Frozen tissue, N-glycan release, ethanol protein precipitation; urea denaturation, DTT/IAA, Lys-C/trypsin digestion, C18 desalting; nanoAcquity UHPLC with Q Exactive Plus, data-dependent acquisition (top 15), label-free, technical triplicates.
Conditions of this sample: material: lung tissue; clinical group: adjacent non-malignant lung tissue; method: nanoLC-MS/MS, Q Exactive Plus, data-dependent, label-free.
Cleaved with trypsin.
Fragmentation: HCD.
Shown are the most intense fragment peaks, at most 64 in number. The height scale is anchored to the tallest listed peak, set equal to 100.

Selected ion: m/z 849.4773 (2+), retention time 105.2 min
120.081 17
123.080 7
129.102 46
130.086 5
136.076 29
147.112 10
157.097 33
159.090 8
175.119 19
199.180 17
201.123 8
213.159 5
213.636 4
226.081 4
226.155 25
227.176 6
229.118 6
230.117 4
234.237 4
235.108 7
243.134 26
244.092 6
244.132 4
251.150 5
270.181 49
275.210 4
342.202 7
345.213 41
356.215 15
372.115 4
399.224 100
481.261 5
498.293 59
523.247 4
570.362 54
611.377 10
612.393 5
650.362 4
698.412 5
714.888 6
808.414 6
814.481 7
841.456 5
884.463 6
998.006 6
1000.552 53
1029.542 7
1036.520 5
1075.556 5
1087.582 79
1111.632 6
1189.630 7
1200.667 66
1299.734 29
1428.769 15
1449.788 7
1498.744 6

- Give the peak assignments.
  a1: 129.102
y1-NH3: 130.086
y1: 147.112
b1: 157.097
int(LS): 201.123
int(VL): 213.159
int(PK): 226.155
int(EV): 229.118
int(LE): 243.134
b2: 270.181
int(LEV): 342.202
y3: 345.213
b3: 399.224
b4: 498.293
y5: 570.362
b5: 611.377
b6: 698.412
y13^2: 714.888
y7: 814.481
b8: 884.463
y9: 1000.552
y10: 1087.582
y11: 1200.667
y12: 1299.734
y13: 1428.769

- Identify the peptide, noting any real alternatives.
  - [Carbamyl]-LLEVLSGEMLPKPTK (near certain)

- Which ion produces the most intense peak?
  m/z 399.224, ion b3, the first 3 residues (LLE), charge 1+.

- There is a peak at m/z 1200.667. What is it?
  At m/z 1200.667: y11, corresponding to the last 11 residues (LSGEMLPKPTK), charge 1+.